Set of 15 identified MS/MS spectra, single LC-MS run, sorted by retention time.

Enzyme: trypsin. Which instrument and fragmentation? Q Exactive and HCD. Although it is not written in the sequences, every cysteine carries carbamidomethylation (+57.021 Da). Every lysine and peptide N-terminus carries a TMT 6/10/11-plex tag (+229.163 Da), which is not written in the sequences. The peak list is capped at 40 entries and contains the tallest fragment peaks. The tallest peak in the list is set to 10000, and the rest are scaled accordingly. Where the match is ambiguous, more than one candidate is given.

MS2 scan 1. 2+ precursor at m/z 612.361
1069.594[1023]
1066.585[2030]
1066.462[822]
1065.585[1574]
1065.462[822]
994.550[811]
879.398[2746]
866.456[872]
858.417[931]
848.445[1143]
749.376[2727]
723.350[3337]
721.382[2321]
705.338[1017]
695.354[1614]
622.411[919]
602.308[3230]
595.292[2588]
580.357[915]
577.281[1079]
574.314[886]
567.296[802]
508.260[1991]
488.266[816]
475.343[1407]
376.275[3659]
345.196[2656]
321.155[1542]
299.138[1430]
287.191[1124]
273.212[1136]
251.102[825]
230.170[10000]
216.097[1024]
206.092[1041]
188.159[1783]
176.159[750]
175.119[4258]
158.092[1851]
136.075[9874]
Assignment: GGSGNFVK
ID confidence: 0.99
Modified residues: only the fixed ones | Chemical formula: C49[13C]8H92N12[15N]2O15 | Order not shown by the fragments: G2-G4
Fragment matches: 230.170 whole tag, 287.191 b1, 376.275 y1, 475.343 y2, 488.266 b4, 574.314 a5, 602.308 b5, 622.411 y3, 721.382 a6, 749.376 b6, 848.445 b7

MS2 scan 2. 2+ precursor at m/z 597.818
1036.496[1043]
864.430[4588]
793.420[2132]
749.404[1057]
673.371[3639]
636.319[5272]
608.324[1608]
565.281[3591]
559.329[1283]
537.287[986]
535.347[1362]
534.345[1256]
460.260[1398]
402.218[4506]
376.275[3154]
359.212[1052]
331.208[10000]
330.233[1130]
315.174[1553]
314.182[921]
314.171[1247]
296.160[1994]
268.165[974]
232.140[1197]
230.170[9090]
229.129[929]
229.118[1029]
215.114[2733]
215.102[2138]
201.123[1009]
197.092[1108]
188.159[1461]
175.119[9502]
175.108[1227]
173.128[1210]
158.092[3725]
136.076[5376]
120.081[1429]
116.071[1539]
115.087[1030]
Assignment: GDYAIDVGR
ID confidence: 0.99
Modified residues: only the fixed ones | Chemical formula: C49[13C]4H84N13[15N]O17 | Order not shown by the fragments: G1-D2
Fragment matches: 136.076 immonium Y, 158.092 y1-NH3, 175.119 y1, 201.123 internal ID-CO, 215.102 internal DV, 215.114 y2-NH3, 229.118 internal ID, 230.170 whole tag, 232.140 y2, 314.182 y3-NH3, 331.208 y3, 402.218 b2, 537.287 a3, 565.281 b3, 608.324 a4, 636.319 b4, 749.404 b5, 793.420 y7, 864.430 b6

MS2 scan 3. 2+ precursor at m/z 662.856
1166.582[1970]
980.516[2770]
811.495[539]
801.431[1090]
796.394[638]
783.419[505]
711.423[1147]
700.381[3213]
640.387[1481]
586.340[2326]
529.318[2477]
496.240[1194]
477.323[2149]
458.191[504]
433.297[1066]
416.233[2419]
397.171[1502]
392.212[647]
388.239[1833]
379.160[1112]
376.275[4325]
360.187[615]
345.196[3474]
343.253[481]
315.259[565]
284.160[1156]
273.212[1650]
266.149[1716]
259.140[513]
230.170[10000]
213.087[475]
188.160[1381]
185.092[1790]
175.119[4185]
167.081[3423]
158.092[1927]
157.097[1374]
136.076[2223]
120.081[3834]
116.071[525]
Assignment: DALGNTFTTR
ID confidence: 0.99
Modified residues: only the fixed ones | Chemical formula: C54[13C]4H94N15[15N]O19 | Order not shown by the fragments: F7-T9
Fragment matches: 120.081 immonium F, 158.092 y1-NH3, 175.119 y1, 230.170 whole tag, 259.140 y2-NH3, 345.196 b1, 360.187 y3-NH3, 388.239 a2, 416.233 b2, 529.318 b3, 586.340 b4, 700.381 b5, 783.419 b6-H2O, 796.394 y7, 801.431 b6, 980.516 y9

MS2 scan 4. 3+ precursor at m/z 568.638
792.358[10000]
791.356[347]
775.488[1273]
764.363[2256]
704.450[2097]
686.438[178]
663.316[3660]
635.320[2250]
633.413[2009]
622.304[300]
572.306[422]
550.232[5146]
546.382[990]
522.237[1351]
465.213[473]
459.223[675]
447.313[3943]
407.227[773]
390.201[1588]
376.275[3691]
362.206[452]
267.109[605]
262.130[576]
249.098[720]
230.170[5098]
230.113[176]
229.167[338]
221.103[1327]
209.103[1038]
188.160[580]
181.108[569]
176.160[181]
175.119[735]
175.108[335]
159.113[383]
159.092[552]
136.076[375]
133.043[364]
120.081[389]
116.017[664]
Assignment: CCLEHAASVAK
ID confidence: 0.99
Modified residues: only the fixed ones | Chemical formula: C66[13C]8H124N18[15N]2O21S2 | Order not shown by the fragments: none
Fragment matches: 133.043 immonium C(cam), 181.108 internal HA-CO, 209.103 internal HA, 230.113 internal AAS, 230.170 whole tag, 249.098 internal EH-H2O, 267.109 internal EH, 362.206 a1, 376.275 y1, 390.201 b1, 447.313 y2, 465.213 b5²⁺, 522.237 a2, 546.382 y3, 550.232 b2, 633.413 y4, 635.320 a3, 663.316 b3, 686.438 y5-H2O, 704.450 y5, 764.363 a4, 775.488 y6, 792.358 b4

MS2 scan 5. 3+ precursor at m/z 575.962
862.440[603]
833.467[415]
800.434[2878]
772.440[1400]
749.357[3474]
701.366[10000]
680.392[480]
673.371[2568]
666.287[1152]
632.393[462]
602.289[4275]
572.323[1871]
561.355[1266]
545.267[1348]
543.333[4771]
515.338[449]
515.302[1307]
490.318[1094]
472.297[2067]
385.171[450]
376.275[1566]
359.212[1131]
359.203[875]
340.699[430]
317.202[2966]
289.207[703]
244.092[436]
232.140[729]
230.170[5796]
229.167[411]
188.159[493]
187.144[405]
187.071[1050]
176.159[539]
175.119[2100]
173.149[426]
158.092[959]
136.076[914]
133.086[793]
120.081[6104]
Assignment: SPTGEVIFGGETM[+15.9949]R
ID confidence: 0.99
Modified residues: oxidation on M13 | Chemical formula: C71[13C]4H121N18[15N]O25S | Order not shown by the fragments: P2-T3, I7-F8, G9-M13
Fragment matches: 120.081 immonium F, 158.092 y1-NH3, 175.119 y1, 187.071 internal GE, 230.170 whole tag, 244.092 internal GGE, 289.207 a1, 317.202 b1, 359.203 y3-CH4SO, 385.171 internal PTGE, 515.302 b3, 545.267 y5-CH4SO, 572.323 b4, 602.289 y6-CH4SO, 666.287 y6, 673.371 a5, 701.366 b5, 749.357 y7-CH4SO, 772.440 a6, 800.434 b6, 862.440 y8-CH4SO

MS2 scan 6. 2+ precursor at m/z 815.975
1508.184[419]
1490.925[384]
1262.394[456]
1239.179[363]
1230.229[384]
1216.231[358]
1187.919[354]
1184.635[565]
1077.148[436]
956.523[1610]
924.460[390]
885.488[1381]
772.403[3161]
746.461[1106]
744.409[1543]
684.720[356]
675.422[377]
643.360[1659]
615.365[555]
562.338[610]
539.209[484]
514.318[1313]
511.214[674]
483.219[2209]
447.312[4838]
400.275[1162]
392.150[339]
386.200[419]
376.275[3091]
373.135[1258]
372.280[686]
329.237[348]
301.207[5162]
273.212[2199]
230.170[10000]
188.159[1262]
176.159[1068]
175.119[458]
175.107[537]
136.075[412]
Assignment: AVNEEIAIDAK
ID confidence: 0.99
Modified residues: only the fixed ones | Chemical formula: C66[13C]8H125N15[15N]2O23 | Order not shown by the fragments: none
Fragment matches: 230.170 whole tag, 273.212 a1, 301.207 b1, 372.280 a2, 373.135 internal NEE, 376.275 y1, 400.275 b2, 447.312 y2, 514.318 b3, 562.338 y3, 615.365 a4, 643.360 b4, 675.422 y4, 744.409 a5, 746.461 y5, 772.403 b5, 885.488 b6, 956.523 b7, 1184.635 b9

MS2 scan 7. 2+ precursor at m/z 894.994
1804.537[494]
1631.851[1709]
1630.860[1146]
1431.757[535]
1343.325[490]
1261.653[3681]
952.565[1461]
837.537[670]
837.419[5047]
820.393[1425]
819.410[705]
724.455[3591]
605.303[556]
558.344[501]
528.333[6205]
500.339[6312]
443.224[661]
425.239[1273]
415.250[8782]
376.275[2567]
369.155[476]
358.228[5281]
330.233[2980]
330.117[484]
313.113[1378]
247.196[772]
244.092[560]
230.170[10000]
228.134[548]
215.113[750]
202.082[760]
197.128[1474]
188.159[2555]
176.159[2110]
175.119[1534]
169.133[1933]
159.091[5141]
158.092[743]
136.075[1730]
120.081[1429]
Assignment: QGLPVIDQSNLYGR
ID confidence: 0.99
Modified residues: only the fixed ones | Chemical formula: C76[13C]4H130N21[15N]O24 | Order not shown by the fragments: P4-V5, Q8-G13
Fragment matches: 136.075 immonium Y, 158.092 y1-NH3, 169.133 internal PV-CO, 175.119 y1, 197.128 internal PV, 202.082 internal SN, 215.113 y2-NH3, 228.134 internal NL, 230.170 whole tag, 244.092 internal DQ, 330.233 a1, 358.228 b1, 415.250 b2, 425.239 internal PVID, 443.224 internal QSNL, 500.339 a3, 528.333 b3, 605.303 y5-NH3, 724.455 b5, 819.410 y7-H2O, 820.393 y7-NH3, 837.419 y7, 837.537 b6, 952.565 b7, 1261.653 y11, 1431.757 y13

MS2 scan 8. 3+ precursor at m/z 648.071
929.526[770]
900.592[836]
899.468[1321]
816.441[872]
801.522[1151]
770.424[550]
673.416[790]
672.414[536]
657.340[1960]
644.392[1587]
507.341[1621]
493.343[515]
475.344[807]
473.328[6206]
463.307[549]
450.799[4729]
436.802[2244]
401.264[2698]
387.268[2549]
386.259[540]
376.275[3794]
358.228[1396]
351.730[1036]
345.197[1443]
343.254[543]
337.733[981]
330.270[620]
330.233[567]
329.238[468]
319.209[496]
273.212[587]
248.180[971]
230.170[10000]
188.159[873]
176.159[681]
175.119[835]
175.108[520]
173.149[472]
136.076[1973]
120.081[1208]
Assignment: DKVIVLGDGNPK
ID confidence: 0.90
Close rivals: DKVVILGDGNPK 0.10
These differ by one swap of neighbours.
Modified residues: only the fixed ones | Chemical formula: C79[13C]12H155N18[15N]3O24 | Order not shown by the fragments: I4-V5, G7-D8, G9-N10
Fragment matches, assuming the first: 230.170 whole tag, 345.197 b1, 351.730 b2²⁺, 376.275 y1, 401.264 b3²⁺, 473.328 y2, 507.341 b5²⁺, 644.392 y4, 801.522 b3, 816.441 y6, 929.526 y7

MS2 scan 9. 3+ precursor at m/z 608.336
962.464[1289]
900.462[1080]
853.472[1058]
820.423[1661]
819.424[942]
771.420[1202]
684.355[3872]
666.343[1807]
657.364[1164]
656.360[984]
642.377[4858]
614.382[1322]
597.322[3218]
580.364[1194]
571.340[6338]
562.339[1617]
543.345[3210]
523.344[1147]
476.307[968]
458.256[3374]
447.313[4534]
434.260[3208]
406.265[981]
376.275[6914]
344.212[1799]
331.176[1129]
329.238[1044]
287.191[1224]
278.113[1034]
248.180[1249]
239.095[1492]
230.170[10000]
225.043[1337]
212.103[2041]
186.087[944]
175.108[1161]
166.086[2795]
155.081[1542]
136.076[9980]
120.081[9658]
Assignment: NGGIAPGGFNFDAK
ID confidence: 0.99
Modified residues: only the fixed ones | Chemical formula: C77[13C]8H129N19[15N]2O23 | Order not shown by the fragments: P6-G8, F9-F11
Fragment matches: 120.081 immonium F, 212.103 internal PGG, 230.170 whole tag, 344.212 b1, 376.275 y1, 447.313 y2, 458.256 b3, 543.345 a4, 562.339 y3, 571.340 b4, 614.382 a5, 642.377 b5, 853.472 b8

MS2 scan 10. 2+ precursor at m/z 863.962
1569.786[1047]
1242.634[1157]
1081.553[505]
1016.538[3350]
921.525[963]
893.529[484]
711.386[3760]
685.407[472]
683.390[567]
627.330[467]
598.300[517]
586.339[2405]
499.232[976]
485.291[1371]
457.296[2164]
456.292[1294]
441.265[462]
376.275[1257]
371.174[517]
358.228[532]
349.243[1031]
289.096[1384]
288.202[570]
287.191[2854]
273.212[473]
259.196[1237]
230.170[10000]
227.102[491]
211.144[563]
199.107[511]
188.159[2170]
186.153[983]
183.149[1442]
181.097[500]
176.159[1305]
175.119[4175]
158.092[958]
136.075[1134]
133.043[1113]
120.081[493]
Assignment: GPTPEPLCQVMLR
ID confidence: 0.99
Modified residues: only the fixed ones | Chemical formula: C72[13C]4H128N19[15N]O21S2 | Order not shown by the fragments: P2-T3, P4-E5, P6-L7, Q9-M11
Fragment matches: 133.043 immonium C(cam), 158.092 y1-NH3, 175.119 y1, 181.097 internal PT-H2O, 183.149 internal PL-CO, 199.107 internal PT, 211.144 internal PL, 227.102 internal PE, 230.170 whole tag, 259.196 a1, 287.191 b1, 288.202 y2, 289.096 internal CQ, 371.174 internal PLC, 457.296 a3, 485.291 b3, 499.232 internal PLCQ, 598.300 internal PLCQV, 683.390 a5, 711.386 b5, 893.529 a7, 921.525 b7, 1016.538 y8, 1081.553 b8, 1242.634 y10

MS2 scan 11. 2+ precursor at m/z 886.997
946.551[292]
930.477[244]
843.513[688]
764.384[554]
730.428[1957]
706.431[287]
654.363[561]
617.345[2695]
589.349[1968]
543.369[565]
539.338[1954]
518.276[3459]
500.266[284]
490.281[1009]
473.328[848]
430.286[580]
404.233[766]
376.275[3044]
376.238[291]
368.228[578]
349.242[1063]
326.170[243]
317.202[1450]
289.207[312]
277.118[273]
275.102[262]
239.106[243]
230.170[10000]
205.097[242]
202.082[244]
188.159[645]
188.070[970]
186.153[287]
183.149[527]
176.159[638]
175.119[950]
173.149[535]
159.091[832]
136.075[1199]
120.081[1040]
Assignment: SSNVLLFEDYK
ID confidence: 0.99
Modified residues: only the fixed ones | Chemical formula: C76[13C]8H131N15[15N]2O24 | Order not shown by the fragments: F7-E8
Fragment matches: 120.081 immonium F, 136.075 immonium Y, 202.082 internal SN, 230.170 whole tag, 277.118 internal FE, 289.207 a1, 317.202 b1, 376.238 a2, 376.275 y1, 404.233 b2, 490.281 a3, 500.266 b3-H2O, 518.276 b3, 539.338 y2, 589.349 a4, 617.345 b4, 654.363 y3, 730.428 b5, 843.513 b6, 930.477 y5

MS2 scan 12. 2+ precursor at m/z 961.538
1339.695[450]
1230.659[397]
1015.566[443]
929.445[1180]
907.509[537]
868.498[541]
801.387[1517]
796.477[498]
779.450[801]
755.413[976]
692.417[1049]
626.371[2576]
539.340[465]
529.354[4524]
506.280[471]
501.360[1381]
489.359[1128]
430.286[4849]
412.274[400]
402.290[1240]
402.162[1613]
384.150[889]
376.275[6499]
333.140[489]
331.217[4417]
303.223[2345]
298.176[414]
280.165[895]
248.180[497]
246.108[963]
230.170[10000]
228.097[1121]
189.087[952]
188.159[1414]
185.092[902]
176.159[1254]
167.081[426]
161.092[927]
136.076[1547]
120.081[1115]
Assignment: TVVYSQFLESYK
ID confidence: 0.99
Modified residues: only the fixed ones | Chemical formula: C85[13C]8H142N16[15N]2O25 | Order not shown by the fragments: none
Fragment matches: 120.081 immonium F, 136.076 immonium Y, 230.170 whole tag, 303.223 a1, 331.217 b1, 376.275 y1, 402.290 a2, 412.274 b2-H2O, 430.286 b2, 501.360 a3, 529.354 b3, 539.340 y2, 626.371 y3, 692.417 b4, 755.413 y4, 779.450 b5, 868.498 y5, 907.509 b6, 1015.566 y6, 1230.659 y8

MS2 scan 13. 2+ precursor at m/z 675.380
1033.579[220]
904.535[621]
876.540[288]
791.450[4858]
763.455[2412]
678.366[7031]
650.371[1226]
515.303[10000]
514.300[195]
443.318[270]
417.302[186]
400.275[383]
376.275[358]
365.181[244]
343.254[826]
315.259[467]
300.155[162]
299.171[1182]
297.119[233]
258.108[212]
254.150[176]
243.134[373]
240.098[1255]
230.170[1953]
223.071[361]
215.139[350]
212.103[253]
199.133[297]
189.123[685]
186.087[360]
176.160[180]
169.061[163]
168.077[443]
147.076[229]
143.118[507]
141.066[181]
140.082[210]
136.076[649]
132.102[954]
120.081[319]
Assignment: LGDYLLEQGL
ID confidence: 0.95
Modified residues: only the fixed ones | Chemical formula: C59[13C]4H101N12[15N]O19 | Order not shown by the fragments: none
Fragment matches: 132.102 y1, 136.076 immonium Y, 186.087 internal QG, 189.123 y2, 215.139 internal LE-CO, 230.170 whole tag, 240.098 internal EQ-H2O, 243.134 internal LE, 258.108 internal EQ, 299.171 y3-H2O, 300.155 y3-NH3, 315.259 a1, 343.254 b1, 400.275 b2, 515.303 b3, 650.371 a4, 678.366 b4, 763.455 a5, 791.450 b5, 876.540 a6, 904.535 b6, 1033.579 b7

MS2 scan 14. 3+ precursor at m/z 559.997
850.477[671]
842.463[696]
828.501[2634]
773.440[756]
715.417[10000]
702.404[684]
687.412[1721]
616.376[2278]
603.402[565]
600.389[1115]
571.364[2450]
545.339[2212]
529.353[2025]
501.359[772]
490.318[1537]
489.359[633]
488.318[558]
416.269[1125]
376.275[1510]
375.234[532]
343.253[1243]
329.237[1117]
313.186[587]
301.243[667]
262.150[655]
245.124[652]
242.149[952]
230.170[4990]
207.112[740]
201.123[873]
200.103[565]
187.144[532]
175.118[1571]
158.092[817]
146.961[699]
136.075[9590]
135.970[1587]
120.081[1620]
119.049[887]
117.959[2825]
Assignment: VSLADLYAAGLISR
ID confidence: 0.99
Modified residues: only the fixed ones | Chemical formula: C73[13C]4H129N18[15N]O22 | Order not shown by the fragments: none
Fragment matches: 136.075 immonium Y, 158.092 y1-NH3, 175.118 y1, 200.103 internal AAG, 201.123 internal SL, 230.170 whole tag, 242.149 internal AGL, 245.124 y2-NH3, 262.150 y2, 301.243 a1, 313.186 internal AAGL, 329.237 b1, 375.234 y3, 416.269 b2, 488.318 y4, 501.359 a3, 529.353 b3, 545.339 y5, 600.389 b4, 616.376 y6, 687.412 y7, 715.417 b5, 828.501 b6, 850.477 y8

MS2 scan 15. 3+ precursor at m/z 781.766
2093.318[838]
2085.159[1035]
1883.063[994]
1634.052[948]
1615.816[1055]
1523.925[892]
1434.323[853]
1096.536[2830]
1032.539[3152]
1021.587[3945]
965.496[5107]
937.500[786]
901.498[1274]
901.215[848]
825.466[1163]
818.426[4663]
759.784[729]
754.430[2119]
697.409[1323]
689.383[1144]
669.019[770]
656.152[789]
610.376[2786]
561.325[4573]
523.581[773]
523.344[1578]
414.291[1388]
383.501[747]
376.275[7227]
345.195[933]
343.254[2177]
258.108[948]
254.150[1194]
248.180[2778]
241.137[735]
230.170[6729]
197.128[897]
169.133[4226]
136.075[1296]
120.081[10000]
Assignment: LAM[+15.9949]QEFMILP[+15.9949]VGAASFK
ID confidence: 0.98
Modified residues: oxidation on M3 and oxidation on P10 | Chemical formula: C102[13C]8H177N21[15N]2O28S2 | Order not shown by the fragments: P10-A14
Fragment matches: 120.081 immonium F, 230.170 whole tag, 258.108 internal QE, 343.254 b1, 376.275 y1, 414.291 b2, 523.344 y2, 561.325 b3, 610.376 y3, 689.383 b4, 754.430 y12-H2O²⁺, 818.426 b5, 901.498 b6-CH4SO, 937.500 a6, 965.496 b6, 1021.587 y8, 1032.539 b7-CH4SO, 1096.536 b7